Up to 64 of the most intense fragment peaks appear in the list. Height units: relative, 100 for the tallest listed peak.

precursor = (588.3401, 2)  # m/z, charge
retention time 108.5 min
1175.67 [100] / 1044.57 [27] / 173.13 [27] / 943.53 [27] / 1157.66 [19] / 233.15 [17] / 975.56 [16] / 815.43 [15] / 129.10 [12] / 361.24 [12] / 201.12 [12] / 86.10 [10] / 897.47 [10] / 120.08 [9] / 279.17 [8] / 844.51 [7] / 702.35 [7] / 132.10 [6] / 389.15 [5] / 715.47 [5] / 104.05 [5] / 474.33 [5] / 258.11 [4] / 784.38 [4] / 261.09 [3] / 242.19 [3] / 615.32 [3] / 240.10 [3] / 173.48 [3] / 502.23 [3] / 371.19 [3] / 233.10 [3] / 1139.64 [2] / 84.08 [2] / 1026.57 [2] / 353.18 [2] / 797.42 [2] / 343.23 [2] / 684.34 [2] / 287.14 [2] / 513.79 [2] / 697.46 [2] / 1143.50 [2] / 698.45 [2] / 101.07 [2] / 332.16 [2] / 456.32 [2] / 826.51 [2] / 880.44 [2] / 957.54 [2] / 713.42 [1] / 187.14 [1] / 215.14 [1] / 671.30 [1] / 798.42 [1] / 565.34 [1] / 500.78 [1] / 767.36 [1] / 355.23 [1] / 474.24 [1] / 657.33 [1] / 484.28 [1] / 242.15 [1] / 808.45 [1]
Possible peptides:
- SLMEQLLKTL	very high, 99%
Modified residues: none | Elemental formula: C52H94N12O16S | Explained intensity: 74% | Cleavages seen: 7 of 9 | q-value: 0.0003 | Taxon: Homo sapiens
Labelled peaks:
1175.67 [100] [p] / 1044.57 [27] [unassigned] / 173.13 [27] [a2] / 943.53 [27] [b8] / 1157.66 [19] [unassigned] / 233.15 [17] [y2] / 975.56 [16] [y8] / 815.43 [15] [b7] / 129.10 [12] [unassigned] / 361.24 [12] [y3] / 201.12 [12] [b2] / 86.10 [10] [L/I immonium] / 897.47 [10] [unassigned] / 120.08 [9] [unassigned] / 279.17 [8] [unassigned] / 844.51 [7] [y7] / 702.35 [7] [b6] / 132.10 [6] [y1] / 389.15 [5] [internal-MEQ] / 715.47 [5] [y6] / 104.05 [5] [M immonium] / 474.33 [5] [y4] / 258.11 [4] [internal-EQ] / 784.38 [4] [unassigned] / 261.09 [3] [internal-ME] / 242.19 [3] [internal-LK] / 615.32 [3] [unassigned] / 240.10 [3] [internal-EQ-H2O] / 173.48 [3] [unassigned] / 502.23 [3] [internal-LMEQ] / 371.19 [3] [internal-EQL] / 233.10 [3] [internal-ME-CO] / 1139.64 [2] [unassigned] / 84.08 [2] [K-NH3 immonium] / 1026.57 [2] [b9-H2O] / 353.18 [2] [internal-EQL-H2O] / 797.42 [2] [b7-H2O] / 343.23 [2] [y3-H2O] / 684.34 [2] [b6-H2O] / 287.14 [2] [unassigned] / 513.79 [2] [b9-H2O²⁺] / 697.46 [2] [y6-H2O] / 1143.50 [2] [unassigned] / 698.45 [2] [y6-NH3] / 101.07 [2] [Q immonium] / 332.16 [2] [b3] / 456.32 [2] [y4-H2O] / 826.51 [2] [y7-H2O] / 880.44 [2] [unassigned] / 957.54 [2] [y8-H2O] / 713.42 [1] [unassigned] / 187.14 [1] [unassigned] / 215.14 [1] [y2-H2O] / 671.30 [1] [unassigned] / 798.42 [1] [unassigned] / 565.34 [1] [unassigned] / 500.78 [1] [unassigned] / 767.36 [1] [unassigned] / 355.23 [1] [internal-QLL] / 474.24 [1] [unassigned] / 657.33 [1] [unassigned] / 484.28 [1] [internal-EQLL] / 242.15 [1] [internal-QL] / 808.45 [1] [unassigned]

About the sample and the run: The material is from Homo sapiens. Recorded for this sample: run type: fraction series; strain: SK-N-MC expressing HLA-A*02:01; material: cells; health: Ewing sarcoma; treatment: untreated; extract: HLA class I peptides (bb7.2 immunoprecipitation); fraction: 10. Enzyme: none (no digestion step). The spectra were recorded on Orbitrap Fusion.